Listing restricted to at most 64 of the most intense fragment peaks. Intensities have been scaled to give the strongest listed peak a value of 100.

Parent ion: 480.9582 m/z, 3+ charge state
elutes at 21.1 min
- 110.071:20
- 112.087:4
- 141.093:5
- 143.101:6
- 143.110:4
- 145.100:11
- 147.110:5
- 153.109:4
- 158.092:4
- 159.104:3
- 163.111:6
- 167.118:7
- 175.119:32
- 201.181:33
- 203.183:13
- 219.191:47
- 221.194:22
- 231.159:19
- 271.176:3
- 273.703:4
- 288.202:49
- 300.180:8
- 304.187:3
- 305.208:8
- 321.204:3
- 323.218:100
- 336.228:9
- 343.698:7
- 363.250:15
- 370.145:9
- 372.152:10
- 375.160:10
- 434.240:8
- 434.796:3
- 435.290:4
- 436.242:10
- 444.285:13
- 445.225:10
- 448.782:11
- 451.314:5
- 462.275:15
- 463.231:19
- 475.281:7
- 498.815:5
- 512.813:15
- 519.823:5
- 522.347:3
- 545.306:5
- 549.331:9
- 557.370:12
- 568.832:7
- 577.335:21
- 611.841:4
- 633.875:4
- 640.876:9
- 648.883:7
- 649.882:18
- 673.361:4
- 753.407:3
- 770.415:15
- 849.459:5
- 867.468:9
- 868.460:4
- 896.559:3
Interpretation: [+304.2054]-RLPPQQIER, probability 0.55; else [+304.2054]-RLPPQQEIR, probability 0.40
Measured neutral mass: 1439.853 Da
Annotation, assuming the first: 112.087 Imm-R-NH3 | 158.092 y1-NH3 | 175.119 y1 | 231.159 b1²⁺ | 336.228 b3²⁺ | 434.240 y7²⁺ | 448.782 b5²⁺ | 475.281 p-NH3³⁺ | 512.813 b6²⁺ | 545.306 y4 | 557.370 b2-NH3 | 633.875 b8²⁺ | 673.361 y5 | 770.415 y6 | 849.459 y7-H2O | 867.468 y7 | 896.559 b5

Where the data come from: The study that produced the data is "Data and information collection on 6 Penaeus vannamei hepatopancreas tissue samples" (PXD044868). Sample: Penaeus vannamei. Cleavage enzyme: trypsin. Tandem mass spectra were obtained on Q Exactive HF.